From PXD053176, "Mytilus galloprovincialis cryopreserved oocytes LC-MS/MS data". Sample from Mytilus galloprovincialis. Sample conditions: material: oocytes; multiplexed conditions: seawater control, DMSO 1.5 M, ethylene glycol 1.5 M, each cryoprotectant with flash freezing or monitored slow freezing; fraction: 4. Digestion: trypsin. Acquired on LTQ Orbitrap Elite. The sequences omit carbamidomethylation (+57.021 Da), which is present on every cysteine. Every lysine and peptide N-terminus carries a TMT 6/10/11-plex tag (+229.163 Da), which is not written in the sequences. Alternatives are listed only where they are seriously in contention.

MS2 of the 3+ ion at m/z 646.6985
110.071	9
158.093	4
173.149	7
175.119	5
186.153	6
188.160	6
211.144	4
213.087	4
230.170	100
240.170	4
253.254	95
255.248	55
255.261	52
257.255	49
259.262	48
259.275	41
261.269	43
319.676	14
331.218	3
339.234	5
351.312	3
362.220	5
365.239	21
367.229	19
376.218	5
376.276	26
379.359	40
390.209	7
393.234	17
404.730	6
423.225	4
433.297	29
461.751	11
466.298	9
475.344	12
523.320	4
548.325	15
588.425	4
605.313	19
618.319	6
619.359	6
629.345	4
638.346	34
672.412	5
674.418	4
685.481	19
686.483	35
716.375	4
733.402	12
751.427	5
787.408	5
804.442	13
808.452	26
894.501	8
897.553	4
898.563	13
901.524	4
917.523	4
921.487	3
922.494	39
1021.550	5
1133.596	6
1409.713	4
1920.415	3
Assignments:
y1 +K	376.276
y2 +G	433.297
y3 +D	548.325
y4 +A	619.359
y5 +N	733.402
y6 +A	804.442
y7 +L	917.523
b1 +H	367.229
b2 +V	466.298
b3 +G	523.320
b4 +D	638.346
b4++	319.676
b5 +L	751.427
b5++	376.218
b6 +G	808.452
b6++	404.730
b7 +N	922.494
b7++	461.751
y5-NH3	716.375
y6-NH3	787.408
a1	339.234
a7	894.501
immonium H	110.071
intact tag	230.170
Match: HVGDLGNVLANADGK
Probability correct: 99%
Modified residues: only the fixed ones
Formula: C78[13C]8H142N22[15N]2O26
Precursor error: +0.0 ppm
Matched intensity: 38%
Observed mass: 1937.074 Da
Order taken from the database: none